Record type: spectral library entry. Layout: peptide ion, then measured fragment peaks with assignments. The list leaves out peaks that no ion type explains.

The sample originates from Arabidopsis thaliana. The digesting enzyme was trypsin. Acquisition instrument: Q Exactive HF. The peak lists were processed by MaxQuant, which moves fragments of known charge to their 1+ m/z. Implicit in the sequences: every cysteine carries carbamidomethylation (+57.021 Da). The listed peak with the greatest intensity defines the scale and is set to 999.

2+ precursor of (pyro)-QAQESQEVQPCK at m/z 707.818
101.071 70 <imm. Q>
129.102 66 <y_1-18>
130.086 24 <y_1-17>
147.113 60 <y_1>
183.076 44 <b_2>
200.103 49 <AQ internal>
216.098 34 <SQ internal>
226.119 50 <QP internal>
240.098 20 <QE-18 internal>
258.109 112 <QE internal>
283.140 39 <a_3>
307.143 119 <y_2>
311.135 434 <b_3>
325.188 27 <VQP internal>
327.130 47 <QES-18 internal>
345.139 94 <QES internal>
357.177 25 <QEV internal>
386.185 18 <y_3-18>
404.196 999 <y_3>
423.152 18 <b_4-17>
440.177 206 <b_4>
444.205 20 <SQEV internal>
509.197 49 <b_5-18>
514.244 85 <y_4-18>
515.229 167 <y_4-17>
527.209 87 <b_5>
532.255 106 <y_4>
631.324 88 <y_5>
637.254 42 <b_6-18>
655.271 36 <b_6>
698.814 30 <precursor-18^2+>
742.353 22 <y_6-18>
760.365 127 <y_6>
766.297 27 <b_7-18>
767.284 26 <b_7-17>
784.310 232 <b_7>
871.400 56 <y_7-17>
888.425 96 <y_7>
958.433 21 <y_8-17>
975.455 258 <y_8>
1086.489 17 <y_9-18>
1104.498 78 <y_9>
Estimated confidence: confident